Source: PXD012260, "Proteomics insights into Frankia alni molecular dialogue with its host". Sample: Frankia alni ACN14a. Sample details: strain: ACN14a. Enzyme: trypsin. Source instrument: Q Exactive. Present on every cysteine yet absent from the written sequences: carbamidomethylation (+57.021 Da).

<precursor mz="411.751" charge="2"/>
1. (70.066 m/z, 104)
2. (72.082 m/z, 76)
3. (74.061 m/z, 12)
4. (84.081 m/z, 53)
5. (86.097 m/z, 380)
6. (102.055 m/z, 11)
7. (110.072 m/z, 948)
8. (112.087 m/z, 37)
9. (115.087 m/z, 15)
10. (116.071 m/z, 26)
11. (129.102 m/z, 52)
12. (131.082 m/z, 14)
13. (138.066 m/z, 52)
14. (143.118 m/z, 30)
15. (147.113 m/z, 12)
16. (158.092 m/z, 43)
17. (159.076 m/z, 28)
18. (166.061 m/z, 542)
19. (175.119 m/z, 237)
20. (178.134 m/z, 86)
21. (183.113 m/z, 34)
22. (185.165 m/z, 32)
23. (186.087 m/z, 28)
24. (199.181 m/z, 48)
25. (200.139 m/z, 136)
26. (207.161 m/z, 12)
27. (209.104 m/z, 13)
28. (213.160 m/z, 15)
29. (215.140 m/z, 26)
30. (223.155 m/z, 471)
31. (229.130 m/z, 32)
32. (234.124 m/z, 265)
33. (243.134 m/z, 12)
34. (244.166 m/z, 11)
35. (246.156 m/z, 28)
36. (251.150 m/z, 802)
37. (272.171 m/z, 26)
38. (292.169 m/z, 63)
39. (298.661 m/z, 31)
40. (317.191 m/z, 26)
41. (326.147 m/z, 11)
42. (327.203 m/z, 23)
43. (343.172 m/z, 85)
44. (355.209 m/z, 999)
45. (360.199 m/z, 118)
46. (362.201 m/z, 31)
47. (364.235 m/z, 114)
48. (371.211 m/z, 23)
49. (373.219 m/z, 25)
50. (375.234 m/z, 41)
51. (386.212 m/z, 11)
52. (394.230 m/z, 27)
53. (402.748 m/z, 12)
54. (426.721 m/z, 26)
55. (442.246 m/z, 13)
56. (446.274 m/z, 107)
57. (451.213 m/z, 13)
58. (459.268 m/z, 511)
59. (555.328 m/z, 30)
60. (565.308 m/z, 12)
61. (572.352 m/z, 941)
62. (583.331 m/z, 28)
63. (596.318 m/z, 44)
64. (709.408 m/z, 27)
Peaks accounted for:
  72.082 imm(V)
  86.097 imm(L/I)
  110.072 imm(H)
  112.087 imm(R-NH3)
  158.092 y(1)-NH3
  175.119 y(1)
  185.165 internal-LV-CO
  186.087 internal-NA
  213.160 internal-LV
  223.155 a(2)
  229.130 y(2)-NH3
  246.156 y(2)
  251.150 b(2)
  327.203 internal-LVN
  343.172 y(3)-NH3
  355.209 y(6)++
  360.199 y(3)
  364.235 b(3)
  402.748 p-H2O++
  442.246 y(4)-NH3
  459.268 y(4)
  555.328 y(5)-NH3
  572.352 y(5)
  709.408 y(6)
Best hit: IHLVNAR [very strong]
Mods: none | Elemental formula: C36H63N13O9 | Calculated monoisotopic mass: 821.4872 Da | Bonds covered: 6 of 6 | Protein: Tyrosine specific protein phosphatases domain-containing protein (FRAAL5664, Q0RE18) | Protein positions: 182-188 | Organism: Frankia alni | Observed mass: 821.487 Da | Residues whose order the peaks leave open: none